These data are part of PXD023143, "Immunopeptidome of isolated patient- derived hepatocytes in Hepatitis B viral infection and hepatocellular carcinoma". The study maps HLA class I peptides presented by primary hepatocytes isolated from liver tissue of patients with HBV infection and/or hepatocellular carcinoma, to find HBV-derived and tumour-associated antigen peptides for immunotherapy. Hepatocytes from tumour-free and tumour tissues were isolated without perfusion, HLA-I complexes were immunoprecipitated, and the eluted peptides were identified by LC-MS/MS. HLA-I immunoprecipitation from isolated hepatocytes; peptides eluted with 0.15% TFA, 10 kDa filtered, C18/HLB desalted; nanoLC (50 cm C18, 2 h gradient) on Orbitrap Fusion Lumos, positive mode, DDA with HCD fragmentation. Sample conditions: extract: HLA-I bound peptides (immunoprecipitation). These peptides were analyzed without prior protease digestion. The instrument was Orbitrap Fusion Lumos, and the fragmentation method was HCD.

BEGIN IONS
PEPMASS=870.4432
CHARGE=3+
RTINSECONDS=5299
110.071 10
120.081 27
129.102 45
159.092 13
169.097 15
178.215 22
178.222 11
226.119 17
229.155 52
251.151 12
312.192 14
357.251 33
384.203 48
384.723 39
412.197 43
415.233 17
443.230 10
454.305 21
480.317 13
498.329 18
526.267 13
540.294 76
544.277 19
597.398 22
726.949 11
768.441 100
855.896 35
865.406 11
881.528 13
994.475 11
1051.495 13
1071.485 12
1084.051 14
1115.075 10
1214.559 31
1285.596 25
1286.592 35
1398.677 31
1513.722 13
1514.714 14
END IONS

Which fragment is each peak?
{"y_7": 768.44, "y_10-NH3²⁺": 540.29, "y_2": 229.16, "int PAGW": 412.20, "y_7²⁺": 384.72, "b_12 M+1": 1286.59, "b_16-H2O²⁺": 855.90, "y_3": 357.25, "b_11": 1214.56, "b_13": 1398.68, "imm F": 120.08, "b_12": 1285.60, "b_5": 544.28, "int PAG": 226.12, "a_4": 415.23, "int PA": 169.10, "b_14 M+1": 1514.71, "y_20²⁺": 1084.05, "int TLP": 312.19, "b_5-H2O": 526.27, "b_10": 1051.50, "b_14": 1513.72, "imm W": 159.09, "y_8": 881.53, "b_9": 994.48, "imm H": 110.07, "b_4": 443.23}

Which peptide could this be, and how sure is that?
(pyro)-QAFITAQNHGYALDNTLPAGWKPL (0.99)